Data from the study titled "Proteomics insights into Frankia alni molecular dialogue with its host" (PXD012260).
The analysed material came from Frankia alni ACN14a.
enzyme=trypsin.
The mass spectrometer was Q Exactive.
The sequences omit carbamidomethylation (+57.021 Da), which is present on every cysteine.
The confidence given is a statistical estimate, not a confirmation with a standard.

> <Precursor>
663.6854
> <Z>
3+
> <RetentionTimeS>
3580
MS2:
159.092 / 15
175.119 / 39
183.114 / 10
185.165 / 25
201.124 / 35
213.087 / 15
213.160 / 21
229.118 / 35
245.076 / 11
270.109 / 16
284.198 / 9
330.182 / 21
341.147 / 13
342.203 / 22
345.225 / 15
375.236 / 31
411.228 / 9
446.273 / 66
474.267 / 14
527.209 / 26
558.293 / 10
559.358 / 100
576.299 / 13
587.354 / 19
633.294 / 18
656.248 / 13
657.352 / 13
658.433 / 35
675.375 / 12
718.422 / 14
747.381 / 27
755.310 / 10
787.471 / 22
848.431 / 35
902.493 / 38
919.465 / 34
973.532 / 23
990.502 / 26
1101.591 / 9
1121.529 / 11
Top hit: EVLLVSVGAMAATCLEVAR (prob. 99%)
PTMs: only the fixed ones; Calculated monoisotopic mass: 1988.0435 Da; Explained intensity: 32%; Bonds covered: 10 of 18; Source protein: 1-deoxy-D-xylulose-5-phosphate synthase (dxs, Q0RNZ8); Protein positions: 568-586; Protein's organism: Frankia alni; Observed mass: 1988.034 Da; Stretches of unproven order: E1-V2, L4-M10, V17-A18
Fragment assignments:
175.119: y1
345.225: y3
474.267: y4
587.354: y5
747.381: y6
848.431: y7
919.465: y8
990.502: y9
229.118: b2
342.203: b3
201.124: a2
Probable second peptide in the scan: FSLVEVPDGAADEVIASLR [z=3] - y3 375.236, y4 446.273, y5 559.358, b5 576.299, b6 675.375, y7 787.471, y8 902.493, y9 973.532, y11 1101.591